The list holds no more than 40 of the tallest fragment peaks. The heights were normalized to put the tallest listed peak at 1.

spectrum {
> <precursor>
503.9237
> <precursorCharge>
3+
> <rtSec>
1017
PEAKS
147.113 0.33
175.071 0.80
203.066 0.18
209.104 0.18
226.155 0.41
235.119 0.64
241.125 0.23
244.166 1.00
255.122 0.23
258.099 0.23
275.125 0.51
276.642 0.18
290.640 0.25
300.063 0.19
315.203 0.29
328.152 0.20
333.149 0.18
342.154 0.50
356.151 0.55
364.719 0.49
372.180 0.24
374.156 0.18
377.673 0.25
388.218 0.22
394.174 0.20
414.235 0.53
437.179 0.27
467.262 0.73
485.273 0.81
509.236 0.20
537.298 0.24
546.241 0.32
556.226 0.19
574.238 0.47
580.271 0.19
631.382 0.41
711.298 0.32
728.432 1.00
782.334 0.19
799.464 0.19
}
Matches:
  DSPHHHAPSTKAPK, 99%
Error: +0.6 ppm | Bonds covered: 9 of 13 | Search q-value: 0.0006 | Protein match: Cystathionine beta-synthase (LOC100146156, A0A9R8NCK6) | Protein positions: 62-75 | Order taken from the database: D1-S2, P3-H4, S9-K11
Peak identities:
147.113 y1
175.071 a2
203.066 b2
209.104 internal-HA
226.155 y2-H2O
235.119 internal-PH
244.166 y2
275.125 internal-HH
315.203 y3
356.151 b6++
364.719 y7++
372.180 internal-PHH
388.218 internal-STKA
414.235 internal-PSTK
437.179 b4
485.273 internal-PSTKA
509.236 internal-PHHH
537.298 y10++
546.241 a5
556.226 b5-H2O
574.238 b5
580.271 internal-PHHHA
631.382 y6
711.298 b6
728.432 y7
782.334 b7
799.464 y8

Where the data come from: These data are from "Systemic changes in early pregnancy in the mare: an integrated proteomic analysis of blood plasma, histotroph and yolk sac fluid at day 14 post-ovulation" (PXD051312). The sample comes from Equus caballus. Peptides were produced with trypsin as the protease. Fragmentation technique: HCD.